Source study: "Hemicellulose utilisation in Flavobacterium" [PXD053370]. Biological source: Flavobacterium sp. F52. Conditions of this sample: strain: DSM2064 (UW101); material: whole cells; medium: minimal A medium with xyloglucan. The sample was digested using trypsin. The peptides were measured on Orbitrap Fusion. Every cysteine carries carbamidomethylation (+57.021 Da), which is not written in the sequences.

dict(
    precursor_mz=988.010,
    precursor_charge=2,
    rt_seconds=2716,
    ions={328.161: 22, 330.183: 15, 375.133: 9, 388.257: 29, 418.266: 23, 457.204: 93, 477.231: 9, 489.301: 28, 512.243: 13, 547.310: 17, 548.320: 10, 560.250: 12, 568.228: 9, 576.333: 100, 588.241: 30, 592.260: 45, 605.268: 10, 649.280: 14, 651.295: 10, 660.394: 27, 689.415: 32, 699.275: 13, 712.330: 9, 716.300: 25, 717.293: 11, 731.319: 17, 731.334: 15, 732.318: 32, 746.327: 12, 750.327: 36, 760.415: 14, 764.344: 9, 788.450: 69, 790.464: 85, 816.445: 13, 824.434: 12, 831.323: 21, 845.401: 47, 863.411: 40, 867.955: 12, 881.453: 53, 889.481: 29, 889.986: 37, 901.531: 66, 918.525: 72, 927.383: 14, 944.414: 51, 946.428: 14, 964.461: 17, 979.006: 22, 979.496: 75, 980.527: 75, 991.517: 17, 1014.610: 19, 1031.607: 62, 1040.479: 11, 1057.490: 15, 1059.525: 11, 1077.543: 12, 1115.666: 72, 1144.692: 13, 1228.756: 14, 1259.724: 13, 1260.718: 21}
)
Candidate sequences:
1) NVNEMQDILQTLSTLQK - 0.99
PTMs: none; Elemental formula: C83H143N23O30S; Explained intensity: 49%; Cleavages seen: 13 of 16; Measured neutral mass: 1974.005 Da; Order not fixed by the main ion series: N1-V2, L15-K17
Peak labels: b3 (328.161), int(NEM) (375.133), y3 (388.257), b4 (457.204), y4 (489.301), a5 (560.250), y5 (576.333), b5 (588.241), y6 (689.415), b6-17 (699.275), b6 (716.300), y7 (790.464), y14^2 (824.434), b7 (831.323), y15^2 (881.453), y8 (918.525), b8-17 (927.383), b8 (944.414), prec-18^2 (979.006), prec-17^2 (979.496), y9 (1031.607), b9-17 (1040.479), b9 (1057.490), y10 (1144.692), y11 (1259.724)